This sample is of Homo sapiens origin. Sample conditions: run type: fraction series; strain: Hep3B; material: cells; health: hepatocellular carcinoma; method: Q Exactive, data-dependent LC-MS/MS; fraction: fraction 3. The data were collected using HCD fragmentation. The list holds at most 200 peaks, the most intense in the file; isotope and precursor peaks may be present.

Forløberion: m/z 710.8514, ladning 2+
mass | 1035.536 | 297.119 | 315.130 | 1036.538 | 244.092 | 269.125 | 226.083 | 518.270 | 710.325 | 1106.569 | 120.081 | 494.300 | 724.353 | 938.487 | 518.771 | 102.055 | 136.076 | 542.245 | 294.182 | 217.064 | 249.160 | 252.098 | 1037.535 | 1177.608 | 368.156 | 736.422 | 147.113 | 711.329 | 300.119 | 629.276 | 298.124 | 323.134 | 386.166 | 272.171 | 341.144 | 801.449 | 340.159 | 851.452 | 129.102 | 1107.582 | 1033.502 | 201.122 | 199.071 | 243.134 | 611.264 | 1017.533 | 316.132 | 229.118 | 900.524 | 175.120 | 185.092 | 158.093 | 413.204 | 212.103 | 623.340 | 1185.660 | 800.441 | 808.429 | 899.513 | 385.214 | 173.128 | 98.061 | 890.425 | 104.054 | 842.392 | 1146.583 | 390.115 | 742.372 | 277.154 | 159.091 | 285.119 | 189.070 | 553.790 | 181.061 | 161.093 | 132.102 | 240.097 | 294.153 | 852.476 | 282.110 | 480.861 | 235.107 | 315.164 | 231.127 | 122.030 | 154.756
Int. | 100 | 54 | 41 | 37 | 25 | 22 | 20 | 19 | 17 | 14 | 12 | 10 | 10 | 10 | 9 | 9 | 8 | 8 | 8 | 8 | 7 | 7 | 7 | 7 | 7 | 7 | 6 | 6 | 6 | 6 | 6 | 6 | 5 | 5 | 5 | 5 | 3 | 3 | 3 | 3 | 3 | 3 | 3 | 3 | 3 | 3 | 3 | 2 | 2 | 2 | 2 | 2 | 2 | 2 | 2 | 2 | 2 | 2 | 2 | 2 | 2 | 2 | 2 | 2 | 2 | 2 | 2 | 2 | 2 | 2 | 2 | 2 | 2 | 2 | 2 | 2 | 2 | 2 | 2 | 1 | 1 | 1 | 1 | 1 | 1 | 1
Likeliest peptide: ENAAPSDLESIFK
Posterior probability: 0.99
Mods: none; Molecular formula: C62H97N15O23; Share of listed intensity explained: 73%; Bond coverage: 10 of 12; Measured neutral mass: 1419.688 Da
Matched peaks:
ion	m/z
a1	102.055
F immonium	120.081
y1-18	129.102
y1	147.113
internal SI-28	173.128
internal PS	185.092
internal SI	201.122
b2-18	226.083
internal DL	229.118
internal LE	243.134
b2	244.092
y2-17	277.154
internal PSD-18	282.110
y2	294.182
b3-18	297.119
b3-18 iso1	298.124
internal PSD	300.119
b3	315.130
b3 iso1	316.132
b4-18	368.156
b4	386.166
internal PSDL	413.204
y4	494.300
y9^2	518.270
y9^2 iso1	518.771
internal PSDLE	542.245
y10^2	553.790
y5	623.340
internal PSDLES	629.276
y6	736.422
y7	851.452
y8	938.487
y9-18	1017.533
y9	1035.536
y9 iso1	1036.538
y9 iso2	1037.535
y10	1106.569
y10 iso1	1107.582
y11	1177.608